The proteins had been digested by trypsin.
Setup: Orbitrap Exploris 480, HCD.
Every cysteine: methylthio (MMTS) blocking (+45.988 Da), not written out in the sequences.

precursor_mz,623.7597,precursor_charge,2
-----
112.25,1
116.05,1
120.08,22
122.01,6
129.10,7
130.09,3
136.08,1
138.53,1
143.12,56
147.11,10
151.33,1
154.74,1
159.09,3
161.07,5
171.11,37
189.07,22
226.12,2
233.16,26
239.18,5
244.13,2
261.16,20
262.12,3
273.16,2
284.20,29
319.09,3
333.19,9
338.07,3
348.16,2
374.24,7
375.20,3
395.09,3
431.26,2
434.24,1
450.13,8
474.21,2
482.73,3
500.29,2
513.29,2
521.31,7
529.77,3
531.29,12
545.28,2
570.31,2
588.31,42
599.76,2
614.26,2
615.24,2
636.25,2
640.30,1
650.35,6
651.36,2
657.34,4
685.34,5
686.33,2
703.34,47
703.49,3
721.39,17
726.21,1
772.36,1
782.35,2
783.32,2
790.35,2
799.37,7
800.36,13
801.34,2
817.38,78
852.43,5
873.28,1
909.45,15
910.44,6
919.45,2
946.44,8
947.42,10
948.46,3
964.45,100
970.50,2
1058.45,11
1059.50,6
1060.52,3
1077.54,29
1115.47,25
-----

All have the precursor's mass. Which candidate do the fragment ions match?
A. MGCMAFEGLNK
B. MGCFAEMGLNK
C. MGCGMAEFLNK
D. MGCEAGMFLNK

Answer: C
Matching the b and y ions to the spectrum gives 10 for A, 10 for B, 15 for C and 11 for D.

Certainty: firm, 99%
Peak assignments: 120.08 -> F immonium | 129.10 -> y1-H2O | 130.09 -> y1-NH3 | 147.11 -> y1 | 161.07 -> a2 | 189.07 -> b2 | 244.13 -> y2-NH3 | 261.16 -> y2 | 338.07 -> b3 | 348.16 -> internal AEF | 374.24 -> y3 | 395.09 -> b4 | 521.31 -> y4 | 615.24 -> p-NH3^2 | 650.35 -> y5 | 721.39 -> y6 | 726.21 -> b7 | 852.43 -> y7 | 873.28 -> b8 | 909.45 -> y8 | 1058.45 -> y9 | 1115.47 -> y10